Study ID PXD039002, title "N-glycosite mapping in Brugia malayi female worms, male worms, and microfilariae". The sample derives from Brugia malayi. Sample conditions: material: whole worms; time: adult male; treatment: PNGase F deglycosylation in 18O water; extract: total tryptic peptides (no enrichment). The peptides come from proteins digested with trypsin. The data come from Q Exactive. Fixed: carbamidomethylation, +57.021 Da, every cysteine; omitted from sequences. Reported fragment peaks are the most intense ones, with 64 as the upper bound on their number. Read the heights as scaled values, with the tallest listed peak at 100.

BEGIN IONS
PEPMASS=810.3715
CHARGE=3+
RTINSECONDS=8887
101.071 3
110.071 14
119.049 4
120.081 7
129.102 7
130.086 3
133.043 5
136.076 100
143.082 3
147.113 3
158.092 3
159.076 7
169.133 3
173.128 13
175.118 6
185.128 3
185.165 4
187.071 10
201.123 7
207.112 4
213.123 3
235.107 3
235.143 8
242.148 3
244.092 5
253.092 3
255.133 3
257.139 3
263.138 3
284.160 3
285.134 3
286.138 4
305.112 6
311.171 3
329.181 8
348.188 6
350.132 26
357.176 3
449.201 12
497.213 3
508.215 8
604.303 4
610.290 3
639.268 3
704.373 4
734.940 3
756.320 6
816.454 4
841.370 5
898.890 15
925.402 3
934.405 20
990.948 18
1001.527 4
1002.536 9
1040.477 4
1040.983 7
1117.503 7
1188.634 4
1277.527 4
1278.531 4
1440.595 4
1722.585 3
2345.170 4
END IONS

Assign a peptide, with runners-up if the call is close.
DAYVLAN(deam)GLAYCPDHFICSNK
Conf.: 99%

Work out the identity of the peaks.
110.071 [imm H], 120.081 [imm F], 129.102 [y1-H2O+], 130.086 [y1-NH3+], 133.043 [imm C(cam)], 136.076 [imm Y], 147.113 [y1+], 159.076 [a2+], 185.128 [int. LA], 187.071 [b2+], 207.112 [int. AY-CO], 235.107 [int. AY], 235.143 [int. YV-CO], 242.148 [int. GLA], 244.092 [int. AN(deam)G], 253.092 [int. DH], 257.139 [int. HF-CO], 263.138 [int. YV], 285.134 [int. HF], 286.138 [int. N(deam)GL], 348.188 [y3+], 350.132 [b3+], 357.176 [int. LAN(deam)G], 449.201 [b4+], 497.213 [int. PDHF], 508.215 [y4+], 639.268 [y10++], 756.320 [y12++], 841.370 [y14++], 898.890 [y15++], 925.402 [y16-H2O++], 934.405 [y16++], 990.948 [y17++], 1040.477 [y18++], 1040.983 [y18++ iso1], 1117.503 [y9+], 1277.527 [y10+], 1278.531 [y10+ iso1], 1440.595 [y11+]

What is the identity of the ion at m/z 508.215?
It is y4+ at m/z 508.215: the last 4 residues (CSNK), charge 1+.

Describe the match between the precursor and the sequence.
The theoretical value, m/z 810.3682, yields a relative error of +4.1 ppm.